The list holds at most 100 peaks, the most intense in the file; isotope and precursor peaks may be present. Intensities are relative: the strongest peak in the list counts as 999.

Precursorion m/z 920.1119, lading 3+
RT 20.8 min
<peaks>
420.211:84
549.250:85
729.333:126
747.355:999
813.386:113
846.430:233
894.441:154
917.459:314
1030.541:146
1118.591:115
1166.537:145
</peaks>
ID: VVNHNTTQGSGASSTGETLAVPTEASDK [0.90]
Modified residues: none
Molecular formula: C112H184N34O47
Calculated monoisotopic mass: 2757.3053 Da
Precursor mass error: +3.1 ppm
Matched intensity: 91%
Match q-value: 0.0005
Neutral mass: 2757.314 Da
Order not fixed by the main ion series: V1-Q8, G9-A12, S13-T18, P22-T23, A25-K28
Ion assignments:
y7+ 747.355
y9+ 917.459
y8+ 846.430
b8+ 894.441
y10+ 1030.541
b12+ 1166.537
y7-H2O+ 729.333
y5+ 549.250
y4+ 420.211

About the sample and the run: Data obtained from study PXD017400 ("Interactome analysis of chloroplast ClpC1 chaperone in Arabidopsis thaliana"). Sample origin: Arabidopsis thaliana. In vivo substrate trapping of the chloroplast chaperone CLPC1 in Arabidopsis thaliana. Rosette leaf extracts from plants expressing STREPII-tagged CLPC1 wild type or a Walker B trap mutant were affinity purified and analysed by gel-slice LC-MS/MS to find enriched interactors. Experimental condition: material: rosette leaf, StrepTactin affinity eluate. Proteins were subjected to digestion with trypsin. Instrument for these spectra: Q Exactive.